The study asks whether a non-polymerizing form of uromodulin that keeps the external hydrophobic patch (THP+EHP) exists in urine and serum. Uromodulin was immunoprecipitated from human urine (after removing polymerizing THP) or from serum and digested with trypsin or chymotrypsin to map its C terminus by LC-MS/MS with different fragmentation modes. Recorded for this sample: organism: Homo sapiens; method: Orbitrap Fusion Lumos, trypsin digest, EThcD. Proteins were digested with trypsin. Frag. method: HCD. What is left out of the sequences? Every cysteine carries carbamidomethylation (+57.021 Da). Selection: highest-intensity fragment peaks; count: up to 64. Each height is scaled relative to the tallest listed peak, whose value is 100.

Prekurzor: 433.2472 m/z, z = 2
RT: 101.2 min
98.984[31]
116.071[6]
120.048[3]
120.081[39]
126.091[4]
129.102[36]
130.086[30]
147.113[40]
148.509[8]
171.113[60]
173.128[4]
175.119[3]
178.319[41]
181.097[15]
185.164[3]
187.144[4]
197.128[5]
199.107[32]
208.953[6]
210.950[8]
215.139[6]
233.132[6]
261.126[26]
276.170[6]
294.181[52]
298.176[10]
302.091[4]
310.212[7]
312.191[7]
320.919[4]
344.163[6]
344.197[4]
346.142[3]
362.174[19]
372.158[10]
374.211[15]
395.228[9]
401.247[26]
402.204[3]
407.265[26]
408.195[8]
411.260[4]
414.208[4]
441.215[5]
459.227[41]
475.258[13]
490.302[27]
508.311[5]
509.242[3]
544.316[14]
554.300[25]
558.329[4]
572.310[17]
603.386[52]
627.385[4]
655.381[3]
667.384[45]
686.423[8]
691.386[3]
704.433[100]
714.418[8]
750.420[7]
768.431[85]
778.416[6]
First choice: PTLM[+15.9949]LFK
Confidence: almost certain, 99%
Modifications: oxidation on M4 | Chemical formula: C41H68N8O10S | Theoretical neutral mass: 864.4779 Da | Backbone bonds with an ion: 6 of 6 | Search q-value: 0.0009 | Specificity: one end was not made by the enzyme | Stretches of unproven order: none
Labelled peaks:
98.984[31] "?"
116.071[6] "?"
120.048[3] "?"
120.081[39] "imm. F"
126.091[4] "?"
129.102[36] "y1-H2O"
130.086[30] "y1-NH3"
147.113[40] "y1"
148.509[8] "?"
171.113[60] "a2"
173.128[4] "?"
175.119[3] "?"
178.319[41] "?"
181.097[15] "b2-H2O"
185.164[3] "?"
187.144[4] "TL-CO internal"
197.128[5] "TL-H2O internal"
199.107[32] "b2"
208.953[6] "?"
210.950[8] "?"
215.139[6] "TL internal"
233.132[6] "LM[+15.9949]-CO internal"
261.126[26] "LM[+15.9949] internal"
276.170[6] "y2-H2O"
294.181[52] "y2"
298.176[10] "?"
302.091[4] "?"
310.212[7] "?"
312.191[7] "b3"
320.919[4] "?"
344.163[6] "TLM[+15.9949]-H2O internal"
344.197[4] "?"
346.142[3] "?"
362.174[19] "TLM[+15.9949] internal"
372.158[10] "?"
374.211[15] "LM[+15.9949]L internal"
395.228[9] "b4-CH4SO"
401.247[26] "p-CH4SO++"
402.204[3] "?"
407.265[26] "y3"
408.195[8] "M[+15.9949]LF internal"
411.260[4] "?"
414.208[4] "?"
441.215[5] "b4-H2O"
459.227[41] "b4"
475.258[13] "TLM[+15.9949]L internal"
490.302[27] "y4-CH4SO"
508.311[5] "b5-CH4SO"
509.242[3] "?"
544.316[14] "a5"
554.300[25] "y4"
558.329[4] "?"
572.310[17] "b5"
603.386[52] "y5-CH4SO"
627.385[4] "?"
655.381[3] "b6-CH4SO"
667.384[45] "y5"
686.423[8] "?"
691.386[3] "?"
704.433[100] "y6-CH4SO"
714.418[8] "?"
750.420[7] "y6-H2O"
768.431[85] "y6"
778.416[6] "?"